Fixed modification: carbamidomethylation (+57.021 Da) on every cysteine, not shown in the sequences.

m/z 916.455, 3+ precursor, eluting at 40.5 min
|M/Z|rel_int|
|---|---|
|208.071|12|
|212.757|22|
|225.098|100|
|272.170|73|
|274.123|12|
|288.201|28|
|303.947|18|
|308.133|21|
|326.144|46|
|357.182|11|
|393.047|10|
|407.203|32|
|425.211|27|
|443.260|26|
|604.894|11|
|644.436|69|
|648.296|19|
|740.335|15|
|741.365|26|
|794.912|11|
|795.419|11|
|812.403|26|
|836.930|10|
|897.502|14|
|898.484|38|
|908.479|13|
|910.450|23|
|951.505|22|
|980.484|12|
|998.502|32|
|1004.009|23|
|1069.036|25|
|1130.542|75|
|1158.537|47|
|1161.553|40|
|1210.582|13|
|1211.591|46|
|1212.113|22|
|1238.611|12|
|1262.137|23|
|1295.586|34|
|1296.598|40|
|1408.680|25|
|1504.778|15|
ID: SHTVWEKENVKLHCSVAGWPEPR selected as M+1, good, 90%
Chemical formula: C122H184N36O35S
Theoretical neutral mass: 2745.3446 Da
Backbone bonds with an ion: 12 of 22
Protein match: Myomesin-1 (Myom1, Q62234)
Location: 266-288
Residues whose order the peaks leave open: S1-H2, W5-E6, K7-V10, S15-V16, G18-E21, P22-R23
Labelled peaks:
272.170	y2 +PR
741.365	y6
812.403	y7 +A
998.502	y9 +SV
1158.537	y10 +C
1295.586	y11 +H
648.296	y11 2+
1408.680	y12 +L
1004.009	y17 2+
225.098	b2 +SH
326.144	b3 +T
425.211	b4 +V
740.335	b6 +WE
1210.582	b10
794.912	b13 2+ +KLH
980.484	y9-H2O
308.133	b3-H2O
407.203	b4-H2O
910.450	precursor-NH3 3+
795.419	b13 2+ isotope
1211.591	b10 isotope
1296.598	y11 isotope

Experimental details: Origin (species): Mus musculus. The proteins underwent trypsin digestion. Which instrument and fragmentation? Q Exactive HF and HCD.